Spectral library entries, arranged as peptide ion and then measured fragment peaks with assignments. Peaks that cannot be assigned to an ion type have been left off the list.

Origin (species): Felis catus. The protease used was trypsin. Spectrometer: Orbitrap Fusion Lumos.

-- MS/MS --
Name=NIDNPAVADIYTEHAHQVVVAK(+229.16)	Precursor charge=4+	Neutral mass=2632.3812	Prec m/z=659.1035
ProductMz	INTENSITY %	assignment
110.071	10	imm. H
136.076	6	imm. Y
141.102	22	PA-28 internal
169.097	28	PA internal
200.139	100	a2
211.107	6	b2-17
212.103	8	NP internal
228.134	25	b2
230.077	22	DN internal
230.170	12	intact tag
268.166	13	PAV internal
327.130	10	DNP internal
343.161	9	b3
376.276	36	y1
398.168	17	DNPA internal
447.314	62	y2
454.230	10	PAVAD internal
457.204	6	b4
505.323	9	y7^2
546.382	64	y3
609.370	12	y9^2
645.451	53	y4
673.894	6	y10^2
724.416	22	y11^2
726.404	6	y18^3
744.520	30	y5
805.948	37	y12^2
862.490	22	y13^2
872.578	32	y6
920.003	37	y14^2
946.516	6	y15-18^2
955.522	66	y15^2
1005.056	38	y16^2
1009.637	29	y7
1040.575	14	y17^2
1080.673	14	y8
1089.103	6	y18^2
1217.734	8	y9
Reliability: confident

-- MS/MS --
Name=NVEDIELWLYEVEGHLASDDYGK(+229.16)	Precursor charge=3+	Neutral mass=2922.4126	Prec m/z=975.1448
ProductMz	INTENSITY %	assignment
102.055	11	imm. E
110.071	11	imm. H
159.091	27	imm. W
186.123	100	a2
214.118	59	b2
229.119	28	VE internal
230.170	27	intact tag
300.171	21	LW internal
340.150	18	EDI-18 internal
358.161	26	EDI internal
376.275	25	y1
458.187	36	b4
596.360	49	y3
617.822	27	y9^2
711.385	34	y4
913.445	56	y6
984.483	95	y7
1056.016	29	y16^2
1097.564	60	y8
1112.552	23	b9
1234.624	22	y9
1291.647	26	y10
1420.686	25	y11
Reliability: confident